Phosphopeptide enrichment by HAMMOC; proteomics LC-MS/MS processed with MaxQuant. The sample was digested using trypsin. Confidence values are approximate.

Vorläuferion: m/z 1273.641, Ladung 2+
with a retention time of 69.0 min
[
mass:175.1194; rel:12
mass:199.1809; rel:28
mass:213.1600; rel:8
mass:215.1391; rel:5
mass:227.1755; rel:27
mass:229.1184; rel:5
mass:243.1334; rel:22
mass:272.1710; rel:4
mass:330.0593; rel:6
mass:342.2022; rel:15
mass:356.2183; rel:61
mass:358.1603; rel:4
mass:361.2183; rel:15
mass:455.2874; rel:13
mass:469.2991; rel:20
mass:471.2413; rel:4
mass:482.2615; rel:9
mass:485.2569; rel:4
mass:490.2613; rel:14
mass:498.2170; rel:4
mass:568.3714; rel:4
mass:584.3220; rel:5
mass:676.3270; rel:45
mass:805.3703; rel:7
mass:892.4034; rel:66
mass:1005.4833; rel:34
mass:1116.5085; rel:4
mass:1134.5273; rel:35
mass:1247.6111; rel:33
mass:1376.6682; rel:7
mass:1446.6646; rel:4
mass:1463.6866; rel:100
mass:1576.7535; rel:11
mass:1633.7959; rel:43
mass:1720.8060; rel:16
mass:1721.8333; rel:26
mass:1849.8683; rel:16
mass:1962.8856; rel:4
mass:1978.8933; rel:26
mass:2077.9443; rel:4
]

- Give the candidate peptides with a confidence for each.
  LIELVEESGISELEISEGEESVR
How sure: 99%
Also possible: nothing close

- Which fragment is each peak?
  175.1194 is y1 | 199.1809 is a2 | 213.1600 is int LV | 215.1391 is int IE-CO | 227.1755 is b2 | 229.1184 is int VE | 243.1334 is int IE | 342.2022 is int ELV | 356.2183 is b3 | 358.1603 is int VEE | 361.2183 is y3 | 455.2874 is int IELV | 469.2991 is b4 | 485.2569 is int ELEI | 490.2613 is y4 | 568.3714 is b5 | 676.3270 is y6 | 805.3703 is y7 | 892.4034 is y8 | 1005.4833 is y9 | 1116.5085 is y10-H2O | 1134.5273 is y10 | 1247.6111 is y11 | 1376.6682 is y12 | 1446.6646 is y13-NH3 | 1463.6866 is y13 | 1576.7535 is y14 | 1633.7959 is y15 | 1720.8060 is y16 | 1849.8683 is y17 | 1978.8933 is y18

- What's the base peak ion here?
  m/z 1463.6866 is assigned as y13, that is, the last 13 residues (SELEISEGEESVR), charge 1+.

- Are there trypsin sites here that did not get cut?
  None present.

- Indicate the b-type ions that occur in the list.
  b2, b3, b4 and b5.